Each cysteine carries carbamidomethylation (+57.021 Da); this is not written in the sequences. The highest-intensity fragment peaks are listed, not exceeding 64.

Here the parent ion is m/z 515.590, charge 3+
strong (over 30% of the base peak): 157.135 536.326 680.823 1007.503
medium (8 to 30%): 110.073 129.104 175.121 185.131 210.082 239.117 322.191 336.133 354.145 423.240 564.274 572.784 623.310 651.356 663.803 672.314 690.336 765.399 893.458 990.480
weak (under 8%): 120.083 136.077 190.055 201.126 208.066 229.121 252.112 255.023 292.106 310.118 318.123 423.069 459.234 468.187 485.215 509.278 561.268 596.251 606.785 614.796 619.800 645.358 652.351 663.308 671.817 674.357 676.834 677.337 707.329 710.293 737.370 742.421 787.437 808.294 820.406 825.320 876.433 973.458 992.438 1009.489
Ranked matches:
  AIDTHNQNDLTFR [high]
Mods: none
Molecular formula: C65H101N21O23
Calculated mass: 1543.7379 Da
Share of listed intensity explained: 75%
Cleavages seen: 12 of 12
Protein's organism: Homo sapiens
Neutral mass: 1543.748 Da
Peak labels:
110.073 → imm H
120.083 → imm F
157.135 → a2
175.121 → y1
185.131 → b2
201.126 → internal-ID-CO
229.121 → internal-ID
239.117 → internal-TH
252.112 → internal-HN
322.191 → y2
336.133 → internal-DTH-H2O
354.145 → internal-DTH
423.240 → y3
468.187 → internal-DTHN
536.326 → y4
564.274 → y9-NH3^2
572.784 → y9^2
614.796 → y10-NH3^2
623.310 → y10^2
651.356 → y5
671.817 → y11-H2O^2
672.314 → y11-NH3^2
680.823 → y11^2
737.370 → y12^2
765.399 → y6
876.433 → y7-NH3
893.458 → y7
990.480 → y8-NH3
1007.503 → y8

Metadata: Organism(s): Homo sapiens. Proteolysis: trypsin. Fragmentation | HCD.